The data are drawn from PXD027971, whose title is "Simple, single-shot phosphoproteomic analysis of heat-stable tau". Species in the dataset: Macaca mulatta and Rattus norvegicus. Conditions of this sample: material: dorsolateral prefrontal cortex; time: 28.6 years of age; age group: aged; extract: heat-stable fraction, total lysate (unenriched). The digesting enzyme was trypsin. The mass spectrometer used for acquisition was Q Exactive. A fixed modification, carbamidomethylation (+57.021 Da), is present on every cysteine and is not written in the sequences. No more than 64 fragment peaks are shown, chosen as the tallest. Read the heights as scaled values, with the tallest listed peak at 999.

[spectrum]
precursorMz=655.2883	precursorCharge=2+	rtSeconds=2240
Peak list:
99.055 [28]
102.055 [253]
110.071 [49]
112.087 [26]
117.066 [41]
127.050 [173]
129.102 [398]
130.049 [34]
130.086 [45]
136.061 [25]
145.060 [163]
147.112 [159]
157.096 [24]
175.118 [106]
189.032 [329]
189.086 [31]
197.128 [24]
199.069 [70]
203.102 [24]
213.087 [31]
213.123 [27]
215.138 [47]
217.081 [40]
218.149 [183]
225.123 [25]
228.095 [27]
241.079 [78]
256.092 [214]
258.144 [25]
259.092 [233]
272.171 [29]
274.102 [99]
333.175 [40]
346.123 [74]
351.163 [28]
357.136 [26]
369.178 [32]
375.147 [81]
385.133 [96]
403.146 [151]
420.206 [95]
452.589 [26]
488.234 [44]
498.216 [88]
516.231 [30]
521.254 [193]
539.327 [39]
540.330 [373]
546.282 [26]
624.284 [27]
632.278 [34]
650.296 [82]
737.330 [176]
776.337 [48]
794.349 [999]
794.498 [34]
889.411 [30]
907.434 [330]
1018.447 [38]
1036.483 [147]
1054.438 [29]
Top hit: GSEELGSETSDAK
Probability correct: 99%
Not ruled out: none close
Monoisotopic mass: 1308.5681 Da
Precursor mass error: -4.6 ppm
Intensity explained: 75%
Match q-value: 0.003
Neutral mass: 1308.562 Da
Residues the ladder does not order: G1-S2
What each peak is: 102.055 is imm. E, 117.066 is a2, 127.050 is b2-H2O, 129.102 is y1-H2O, 130.086 is y1-NH3, 145.060 is b2, 147.112 is y1, 189.086 is internal-TS, 199.069 is internal-SE-H2O, 217.081 is internal-SE, 218.149 is y2, 241.079 is internal-EE-H2O, 256.092 is b3-H2O, 258.144 is internal-LGS, 259.092 is internal-EE, 274.102 is b3, 333.175 is y3, 346.123 is internal-SEE, 375.147 is a4, 385.133 is b4-H2O, 403.146 is b4, 420.206 is y4, 488.234 is a5, 498.216 is b5-H2O, 516.231 is b5, 521.254 is y5, 650.296 is y6, 737.330 is y7, 776.337 is y8-H2O, 794.349 is y8, 907.434 is y9, 1036.483 is y10